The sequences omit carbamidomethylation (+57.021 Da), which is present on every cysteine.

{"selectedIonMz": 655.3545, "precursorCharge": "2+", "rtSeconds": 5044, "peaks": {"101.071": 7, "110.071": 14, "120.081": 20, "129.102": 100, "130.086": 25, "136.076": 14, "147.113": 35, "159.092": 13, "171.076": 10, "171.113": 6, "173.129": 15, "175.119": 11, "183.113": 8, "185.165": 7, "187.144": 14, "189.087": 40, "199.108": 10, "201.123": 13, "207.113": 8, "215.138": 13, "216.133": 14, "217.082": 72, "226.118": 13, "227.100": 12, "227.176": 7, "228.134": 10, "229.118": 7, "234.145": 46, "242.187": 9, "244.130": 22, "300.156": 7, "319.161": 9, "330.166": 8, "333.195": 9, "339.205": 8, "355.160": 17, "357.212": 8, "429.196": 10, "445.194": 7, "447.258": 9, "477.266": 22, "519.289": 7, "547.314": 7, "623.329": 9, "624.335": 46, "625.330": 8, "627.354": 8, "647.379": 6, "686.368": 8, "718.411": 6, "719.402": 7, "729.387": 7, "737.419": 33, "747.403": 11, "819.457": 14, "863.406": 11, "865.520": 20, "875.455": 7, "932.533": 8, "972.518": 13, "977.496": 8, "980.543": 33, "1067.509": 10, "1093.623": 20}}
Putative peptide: SEIDKLFGSVSK (very high, 99%)
Modified residues: none
Calculated monoisotopic mass: 1308.6925 Da
Backbone bonds with an ion: 9 of 11
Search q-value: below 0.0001
Precursor neutral mass: 1308.694 Da
Residues the ladder does not order: S1-E2, G8-S9
Ions assigned: immonium F 120.081 | y1-H2O 129.102 | y1-NH3 130.086 | y1 147.113 | a2 189.087 | ID-CO internal 201.123 | y2-H2O 216.133 | b2 217.082 | ID internal 229.118 | y2 234.145 | KL internal 242.187 | DK internal 244.130 | b3 330.166 | IDK internal 357.212 | b4 445.194 | y5 477.266 | y10^2 547.314 | y6 624.335 | b6 686.368 | y7-H2O 719.402 | y7 737.419 | y8 865.520 | b9 977.496 | y9 980.543 | y10 1093.623

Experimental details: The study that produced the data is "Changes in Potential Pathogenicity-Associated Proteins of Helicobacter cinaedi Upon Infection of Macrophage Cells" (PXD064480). Source species: Helicobacter cinaedi CCUG 18818 = ATCC BAA-847. Proteome of Helicobacter cinaedi strain BAA-847 was profiled under standard culture conditions and after 24 h infection of M1-type macrophages derived from donor blood, to find proteins linked to pathogenicity and foam cell formation. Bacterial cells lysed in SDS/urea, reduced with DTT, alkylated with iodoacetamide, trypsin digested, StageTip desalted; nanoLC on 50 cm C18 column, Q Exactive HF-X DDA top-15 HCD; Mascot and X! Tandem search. Cleavage enzyme: trypsin.